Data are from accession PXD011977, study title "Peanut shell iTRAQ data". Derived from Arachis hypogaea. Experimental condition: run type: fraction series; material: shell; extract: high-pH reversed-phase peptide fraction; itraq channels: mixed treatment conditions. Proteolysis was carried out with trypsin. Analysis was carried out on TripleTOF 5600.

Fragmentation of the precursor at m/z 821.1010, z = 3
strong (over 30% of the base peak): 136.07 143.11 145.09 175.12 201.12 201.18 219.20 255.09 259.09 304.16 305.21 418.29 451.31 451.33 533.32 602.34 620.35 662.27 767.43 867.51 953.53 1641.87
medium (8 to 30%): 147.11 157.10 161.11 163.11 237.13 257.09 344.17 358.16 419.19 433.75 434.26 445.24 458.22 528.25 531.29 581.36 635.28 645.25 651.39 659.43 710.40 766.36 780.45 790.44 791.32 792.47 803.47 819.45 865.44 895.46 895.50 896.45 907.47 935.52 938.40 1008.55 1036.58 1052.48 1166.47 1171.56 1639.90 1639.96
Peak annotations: y1 at 451.33, y3 at 651.39, y4 at 780.45, y5 at 895.46, y6 at 1008.55, b1 at 418.29, b2 at 581.36, b3 at 710.40, b4 at 767.43, b6 at 953.53, b6-18 at 935.52, b7-18 at 1036.58, int. LDE at 358.16, imm(Y) at 136.07
Top hit: [iTRAQ8plex]-LYEGVSTAGTAVLDEAEK[iTRAQ8plex] 0.99
Modifications: an iTRAQ 8-plex tag on the N-terminus and an iTRAQ 8-plex tag on K18 | Monoisotopic mass: 2460.3209 Da | Precursor mass error: -16.1 ppm | Bond coverage: 10 of 17 | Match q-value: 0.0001